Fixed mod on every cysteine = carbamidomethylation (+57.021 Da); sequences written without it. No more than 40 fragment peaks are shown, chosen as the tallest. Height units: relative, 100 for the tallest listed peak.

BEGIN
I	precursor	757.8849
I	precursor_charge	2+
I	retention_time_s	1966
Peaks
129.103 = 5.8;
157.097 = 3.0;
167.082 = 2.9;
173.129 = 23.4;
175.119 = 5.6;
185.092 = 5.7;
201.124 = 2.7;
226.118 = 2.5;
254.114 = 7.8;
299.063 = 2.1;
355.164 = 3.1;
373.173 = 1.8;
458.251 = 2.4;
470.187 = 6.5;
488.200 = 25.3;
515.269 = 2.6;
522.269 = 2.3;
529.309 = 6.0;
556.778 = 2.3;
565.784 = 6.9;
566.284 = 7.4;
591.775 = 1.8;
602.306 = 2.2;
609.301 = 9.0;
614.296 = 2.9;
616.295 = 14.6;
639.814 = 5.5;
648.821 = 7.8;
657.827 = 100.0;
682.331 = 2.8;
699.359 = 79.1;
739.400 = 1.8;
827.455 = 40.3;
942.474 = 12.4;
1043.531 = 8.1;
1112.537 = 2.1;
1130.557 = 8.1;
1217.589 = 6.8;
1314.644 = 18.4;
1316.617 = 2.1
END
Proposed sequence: SLPSSTDKPSGPWR, almost certain, 99%
Mods: none | Mass error: +1.8 ppm | Intensity explained: 89% | Bond coverage: 11 of 13 | Protein match: Angiopoietin-related protein 2 (ANGPTL2, Q9UKU9) | Neutral mass: 1513.755 Da | Order not shown by the fragments: S1-L2, P12-W13
Peaks accounted for:
  657.827 y12²⁺
  699.359 y6
  827.455 y7
  488.200 internal-PSSTD
  173.129 a2
  1314.644 y12
  616.295 internal-PSSTDK
  942.474 y8
  609.301 y11²⁺
  1130.557 y10
  1043.531 y9
  648.821 y12-H2O²⁺
  566.284 y10²⁺ M+1
  565.784 y10²⁺
  1217.589 y11
  185.092 internal-PS
  175.119 y1
  157.097 internal-PS-CO
  167.082 internal-PS-H2O
  682.331 y6-NH3
  201.124 b2
  515.269 y4
  458.251 y3
  522.269 y9²⁺
  556.778 y10-H2O²⁺
  602.306 y5
  373.173 internal-PSST

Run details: The sample was prepared from Homo sapiens. Acquired with HCD fragmentation.